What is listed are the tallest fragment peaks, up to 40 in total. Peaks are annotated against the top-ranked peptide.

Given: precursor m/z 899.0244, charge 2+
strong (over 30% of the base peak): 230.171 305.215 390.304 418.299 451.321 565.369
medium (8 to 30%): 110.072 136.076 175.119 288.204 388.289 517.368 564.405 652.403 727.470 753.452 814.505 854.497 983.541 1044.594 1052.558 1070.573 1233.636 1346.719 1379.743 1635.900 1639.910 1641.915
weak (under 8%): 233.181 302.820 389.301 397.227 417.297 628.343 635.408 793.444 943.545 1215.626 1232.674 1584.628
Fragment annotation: Y immonium at 136.076 | whole tag at 305.215 | a1 at 390.304 | b1 at 418.299 | y1 at 451.321 | y2 at 564.405 | b2 at 565.369 | b3 at 652.403 | y3 at 727.470 | b4 at 753.452 | y4 at 814.505 | b5 at 854.497 | y5 at 943.545 | b6 at 983.541 | y6 at 1044.594 | b7-H2O at 1052.558 | b7 at 1070.573 | b8-H2O at 1215.626 | y8 at 1232.674 | b8 at 1233.636 | b9 at 1346.719 | y9 at 1379.743
Sequence: (+304.21)-IFSTTESYLK(+304.21), probability 0.99
Elemental formula: C71[13C]14H135N13[15N]4O24; Theoretical neutral mass: 1796.0217 Da; Intensity explained: 73%; Backbone bonds with an ion: 9 of 9; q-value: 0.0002; Species: Mus musculus; Stretches of unproven order: none

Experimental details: Source organism: Mus musculus. Recorded for this sample: material: heart tissue; fraction: 31. The proteins underwent trypsin digestion. Acquisition details: instrument Q Exactive HF, fragmentation HCD.